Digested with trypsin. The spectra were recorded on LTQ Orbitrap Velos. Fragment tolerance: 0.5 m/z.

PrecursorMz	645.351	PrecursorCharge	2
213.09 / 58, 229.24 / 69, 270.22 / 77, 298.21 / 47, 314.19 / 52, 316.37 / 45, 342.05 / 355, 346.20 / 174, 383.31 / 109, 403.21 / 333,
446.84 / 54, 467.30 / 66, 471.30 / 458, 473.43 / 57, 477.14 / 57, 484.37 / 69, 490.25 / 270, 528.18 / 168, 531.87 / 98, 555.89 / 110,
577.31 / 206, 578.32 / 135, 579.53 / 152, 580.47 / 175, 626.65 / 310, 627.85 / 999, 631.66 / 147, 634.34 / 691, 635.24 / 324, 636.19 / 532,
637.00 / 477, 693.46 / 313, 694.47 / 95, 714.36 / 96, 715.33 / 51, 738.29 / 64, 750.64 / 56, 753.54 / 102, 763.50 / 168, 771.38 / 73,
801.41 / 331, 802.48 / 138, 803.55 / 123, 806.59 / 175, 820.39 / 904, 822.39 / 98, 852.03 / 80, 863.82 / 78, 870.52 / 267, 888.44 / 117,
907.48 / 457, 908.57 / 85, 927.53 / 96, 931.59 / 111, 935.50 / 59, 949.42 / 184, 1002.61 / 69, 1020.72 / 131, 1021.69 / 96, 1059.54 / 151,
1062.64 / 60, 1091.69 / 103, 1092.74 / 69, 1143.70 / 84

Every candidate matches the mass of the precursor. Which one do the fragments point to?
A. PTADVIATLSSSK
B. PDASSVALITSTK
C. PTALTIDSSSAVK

C, sequence PTALTIDSSSAVK. Per candidate, the matched b and y ions number 7 for A, 3 for B and 10 for C.

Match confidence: almost certain
Explained peaks: 693.46 y7; 806.59 y8; 907.48 y9; 1020.72 y10; 1091.69 y11; 270.22 b3; 383.31 b4; 484.37 b5; 1143.70 b12; 229.24 y2-NH3; 473.43 y5-H2O; 1002.61 y10-H2O; 467.30 b5-NH3; 579.53 b6-H2O; 636.19 parent-H2O^2; 908.57 y9 13C; 1021.69 y10 13C; 1092.74 y11 13C